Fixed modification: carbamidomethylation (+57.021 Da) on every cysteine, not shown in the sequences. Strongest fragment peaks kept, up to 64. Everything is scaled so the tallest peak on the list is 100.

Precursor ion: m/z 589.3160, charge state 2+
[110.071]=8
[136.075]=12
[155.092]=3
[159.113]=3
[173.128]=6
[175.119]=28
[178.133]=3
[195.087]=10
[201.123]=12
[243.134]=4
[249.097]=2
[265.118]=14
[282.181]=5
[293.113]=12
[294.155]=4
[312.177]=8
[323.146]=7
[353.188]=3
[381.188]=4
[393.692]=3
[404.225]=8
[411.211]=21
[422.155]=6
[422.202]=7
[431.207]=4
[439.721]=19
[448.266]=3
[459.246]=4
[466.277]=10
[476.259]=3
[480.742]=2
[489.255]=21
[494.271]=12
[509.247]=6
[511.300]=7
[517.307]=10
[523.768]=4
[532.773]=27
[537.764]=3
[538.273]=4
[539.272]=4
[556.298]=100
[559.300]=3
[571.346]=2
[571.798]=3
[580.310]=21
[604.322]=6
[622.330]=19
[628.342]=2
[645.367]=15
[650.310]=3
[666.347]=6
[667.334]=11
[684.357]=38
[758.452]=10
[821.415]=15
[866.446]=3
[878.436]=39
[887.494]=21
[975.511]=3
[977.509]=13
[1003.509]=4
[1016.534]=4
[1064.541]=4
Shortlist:
- LSVGHQPFHR: high, 99%
Formula: C53H80N18O13
Precursor mass error: +1.9 ppm
Matched intensity: 73%
Cleavages seen: 9 of 9
Protein match: Zinc finger protein 223 (ZNF223, Q9UK11)
Position in protein: 45-54
Taxon: Homo sapiens
Neutral mass: 1176.617 Da
Order not shown by the fragments: none
Fragment matches: 110.071 [immonium H], 173.128 [a2+], 175.119 [y1+], 195.087 [GH internal], 201.123 [b2+], 282.181 [b3-H2O+], 294.155 [VGH internal], 312.177 [y2+], 323.146 [GHQ internal], 381.188 [SVGH internal], 411.211 [y6++], 431.207 [y7-NH3++], 439.721 [y7++], 459.246 [y3+], 466.277 [a5+], 476.259 [b5-H2O+], 480.742 [y8-NH3++], 489.255 [y8++], 494.271 [b5+], 523.768 [y9-H2O++], 532.773 [y9++], 539.272 [y4-NH3+], 556.298 [y4+], 580.310 [parent-H2O++], 604.322 [b6-H2O+], 622.330 [b6+], 667.334 [y5-NH3+], 684.357 [y5+], 821.415 [y6+], 866.446 [b8+], 878.436 [y7+], 975.511 [a9+], 977.509 [y8+], 1003.509 [b9+], 1064.541 [y9+]

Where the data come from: Sampled organism(s): Homo sapiens. Fragmentation mode: HCD.